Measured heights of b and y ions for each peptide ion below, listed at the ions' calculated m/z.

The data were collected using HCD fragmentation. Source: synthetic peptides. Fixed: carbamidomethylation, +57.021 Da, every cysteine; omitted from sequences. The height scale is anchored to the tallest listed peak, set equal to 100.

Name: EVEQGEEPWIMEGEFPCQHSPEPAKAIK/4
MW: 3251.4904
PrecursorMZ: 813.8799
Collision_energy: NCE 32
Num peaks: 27
147.113 17 y1
229.118 16 b2
260.197 12 y2
331.234 27 y3
358.161 11 b3
459.329 10 y4
486.219 8 b4
488.254 5 y13 3+
537.277 5 y14 3+
543.241 11 b5
627.419 34 y6
672.284 20 b6
683.351 7 y12 2+
731.877 100 y13 2+
801.326 41 b7
805.411 55 y14 2+
853.514 31 y8
869.933 13 y15 2+
898.443 70 y16 2+
940.546 29 y9
962.965 43 y17 2+
1028.485 55 y18 2+
1077.605 16 y10
1084.458 38 b9
1085.027 14 y19 2+
1197.542 12 b10
1462.747 9 y13

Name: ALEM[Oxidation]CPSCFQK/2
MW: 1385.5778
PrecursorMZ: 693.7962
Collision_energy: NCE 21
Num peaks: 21
147.113 16 y1
185.128 27 b2
275.171 12 y2
314.171 17 b3
422.240 16 y3
461.206 27 b4
463.697 7 y7 2+
537.214 36 y8 2+
582.270 10 y4
601.736 100 y9 2+
621.237 33 b5
658.278 22 y10 2+
669.302 7 y5
766.355 99 y6
805.322 5 b7
926.386 54 y7
965.353 7 b8
1073.421 35 y8
1112.421 9 b9
1202.464 24 y9
1240.479 18 b10

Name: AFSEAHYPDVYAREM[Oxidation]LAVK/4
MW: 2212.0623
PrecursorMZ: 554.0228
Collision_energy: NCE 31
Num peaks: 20
147.113 19 y1
219.113 20 b2
246.181 8 y2
317.218 2 y3
469.915 5 y12 3+
524.269 2 y13 3+
548.795 3 y9 2+
569.956 16 y14 3+
593.635 19 y15 3+
598.329 21 y10 2+
636.649 5 y16 3+
643.283 2 b6
655.842 6 y11 2+
665.660 100 y17 3+
704.369 48 y12 2+
714.682 19 y18 3+
785.900 28 y13 2+
854.430 10 y14 2+
889.948 4 y15 2+
1407.730 2 y12

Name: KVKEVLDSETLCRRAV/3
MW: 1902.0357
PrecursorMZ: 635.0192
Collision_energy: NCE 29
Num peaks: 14
118.086 4 y1
228.171 9 b2
438.248 6 y7 2+
485.308 1 b4
546.285 33 y9 2+
603.798 6 y10 2+
660.340 18 y11 2+
661.356 2 y5
709.875 23 y12 2+
774.396 48 y13 2+
812.488 11 b7
838.443 100 y14 2+
887.978 39 y15 2+
1028.562 2 b9

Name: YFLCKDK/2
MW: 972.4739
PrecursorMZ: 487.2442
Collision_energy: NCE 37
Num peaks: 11
147.113 13 y1
262.140 40 y2
311.139 31 b2
332.178 6 y5 2+
390.235 54 y3
405.713 9 y6 2+
424.223 2 b3
550.265 96 y4
663.349 100 y5
810.418 45 y6
827.376 1 b6

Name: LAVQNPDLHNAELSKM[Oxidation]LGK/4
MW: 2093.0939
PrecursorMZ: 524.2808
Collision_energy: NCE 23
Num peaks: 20
147.113 4 y1
185.128 26 b2
284.197 5 b3
396.736 2 y7 2+
452.915 9 y12 3+
523.608 100 y14 3+
526.298 3 b5
561.623 16 y15 3+
604.309 27 y16 3+
622.327 7 y11 2+
630.996 2 b17 3+
637.332 91 y17 3+
651.826 2 b12 2+
661.011 38 y18 3+
678.869 7 y12 2+
736.382 5 y13 2+
738.378 3 b7
784.909 19 y14 2+
841.930 17 y15 2+
905.959 5 y16 2+

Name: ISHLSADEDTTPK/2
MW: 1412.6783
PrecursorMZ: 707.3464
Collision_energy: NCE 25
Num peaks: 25
147.113 1 y1
201.123 2 b2
244.166 27 y2
338.182 39 b3
345.213 3 y3
446.261 12 y4
451.266 30 b4
538.298 8 b5
561.288 2 y5
585.767 1 b11 2+
607.288 100 y11 2+
609.336 4 b6
650.804 39 y12 2+
690.330 7 y6
724.362 4 b7
805.357 8 y7
853.405 2 b8
876.395 14 y8
963.427 61 y9
968.432 9 b9
1069.480 2 b10
1076.511 28 y10
1170.527 7 b11
1213.570 2 y11
1300.602 1 y12

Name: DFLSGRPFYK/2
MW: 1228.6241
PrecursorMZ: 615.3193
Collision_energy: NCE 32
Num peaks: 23
147.113 15 y1
263.103 63 b2
310.176 11 y2
338.674 1 b6 2+
376.187 8 b3
384.214 1 y6 2+
387.201 1 b7 2+
427.730 7 y7 2+
457.245 1 y3
460.735 1 b8 2+
463.219 2 b4
484.272 34 y8 2+
542.267 1 b9 2+
554.297 9 y4
557.806 19 y9 2+
676.341 8 b6
710.398 2 y5
767.420 25 y6
773.394 1 b7
854.452 100 y7
920.462 11 b8
967.536 52 y8
1083.526 10 b9

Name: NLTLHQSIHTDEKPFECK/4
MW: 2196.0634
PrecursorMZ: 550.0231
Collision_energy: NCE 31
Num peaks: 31
147.113 12 y1
228.134 27 b2
307.143 24 y2
329.182 8 b3
340.657 29 y5 2+
404.705 5 y6 2+
430.864 11 y10 3+
436.186 4 y3
469.226 17 y7 2+
526.740 5 y8 2+
577.263 18 y9 2+
583.254 10 y4
585.942 80 y14 3+
623.637 26 y15 3+
630.820 9 b11 2+
630.983 3 b16 3+
645.793 16 y10 2+
657.319 100 y16 3+
680.307 40 y5
684.327 9 b17 3+
695.014 15 y17 3+
695.341 14 b12 2+
745.851 12 y12 2+
759.389 5 b13 2+
794.416 3 b7
808.402 3 y6
809.880 14 y13 2+
878.410 15 y14 2+
937.445 3 y7
1052.472 3 y8
1153.519 3 y9

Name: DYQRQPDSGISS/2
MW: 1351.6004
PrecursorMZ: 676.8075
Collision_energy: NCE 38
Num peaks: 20
106.050 19 y1
193.082 79 y2
279.098 8 b2
306.166 1 y3
394.688 2 b6 2+
407.156 4 b3
452.201 1 b7 2+
495.717 1 b8 2+
524.228 3 b9 2+
563.257 38 b4
624.286 1 b11 2+
662.299 3 y7
691.316 33 b5
788.369 7 b6
903.396 44 b7
946.459 8 y9
990.428 11 b8
1047.449 100 b9
1074.517 4 y10
1160.533 13 b10

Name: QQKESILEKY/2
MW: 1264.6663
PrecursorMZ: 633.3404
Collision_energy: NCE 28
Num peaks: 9
182.081 100 y1
257.124 24 b2
310.176 84 y2
439.219 34 y3
542.803 54 b9 2+
552.303 53 y4
752.419 33 y6
956.505 26 b8
1009.556 57 y8